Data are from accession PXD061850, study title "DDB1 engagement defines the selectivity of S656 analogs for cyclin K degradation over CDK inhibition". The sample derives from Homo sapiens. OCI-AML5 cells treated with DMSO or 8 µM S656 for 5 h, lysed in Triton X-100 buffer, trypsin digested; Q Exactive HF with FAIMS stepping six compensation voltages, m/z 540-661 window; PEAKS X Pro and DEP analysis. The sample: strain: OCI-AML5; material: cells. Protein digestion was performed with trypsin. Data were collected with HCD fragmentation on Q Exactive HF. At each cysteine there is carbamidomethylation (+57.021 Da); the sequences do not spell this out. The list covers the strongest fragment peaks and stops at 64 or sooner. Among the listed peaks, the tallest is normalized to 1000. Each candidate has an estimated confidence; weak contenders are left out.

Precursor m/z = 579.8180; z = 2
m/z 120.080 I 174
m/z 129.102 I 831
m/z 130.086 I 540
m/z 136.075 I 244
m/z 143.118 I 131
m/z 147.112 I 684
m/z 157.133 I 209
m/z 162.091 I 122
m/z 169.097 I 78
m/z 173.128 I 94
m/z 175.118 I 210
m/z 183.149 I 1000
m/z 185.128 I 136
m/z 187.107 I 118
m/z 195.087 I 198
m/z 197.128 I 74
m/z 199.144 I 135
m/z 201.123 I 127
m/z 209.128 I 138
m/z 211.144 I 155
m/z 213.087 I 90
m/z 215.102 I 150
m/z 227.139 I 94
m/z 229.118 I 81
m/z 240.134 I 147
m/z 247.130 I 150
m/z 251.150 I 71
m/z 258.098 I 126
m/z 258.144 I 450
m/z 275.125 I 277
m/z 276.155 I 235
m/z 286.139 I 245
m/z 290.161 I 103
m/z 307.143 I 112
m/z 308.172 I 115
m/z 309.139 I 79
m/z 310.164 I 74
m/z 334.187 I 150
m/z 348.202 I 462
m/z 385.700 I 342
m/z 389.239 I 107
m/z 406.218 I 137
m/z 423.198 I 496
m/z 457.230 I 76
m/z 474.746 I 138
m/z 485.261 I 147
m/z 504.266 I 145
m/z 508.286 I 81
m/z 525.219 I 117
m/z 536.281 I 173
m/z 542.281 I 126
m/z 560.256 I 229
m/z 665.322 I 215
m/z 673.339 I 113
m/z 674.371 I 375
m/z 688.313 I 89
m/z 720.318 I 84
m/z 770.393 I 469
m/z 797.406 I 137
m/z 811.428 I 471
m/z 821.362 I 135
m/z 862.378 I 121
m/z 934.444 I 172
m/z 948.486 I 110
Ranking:
1. (+26)-ALHHGIDLEK [probable]
Calculated mass: 1157.6193 Da | Mass error: +1.8 ppm | Cleavages seen: 8 of 9 | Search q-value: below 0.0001 | Stretches of unproven order: A1-L2
Peaks accounted for:
147.112 → y1
276.155 → y2
389.239 → y3
504.266 → y4
674.371 → y6
811.428 → y7
406.218 → y7++
948.486 → y8
474.746 → y8++
211.144 → b2
348.202 → b3
485.261 → b4
542.281 → b5
770.393 → b7
385.700 → b7++
129.102 → y1-H2O
130.086 → y1-NH3
258.144 → y2-H2O
183.149 → a2
195.087 → internal HG
201.123 → internal ID-CO
229.118 → internal ID
247.130 → internal HH-CO
251.150 → internal LH
275.125 → internal HH
286.139 → internal GID
308.172 → internal HGI
423.198 → internal HGID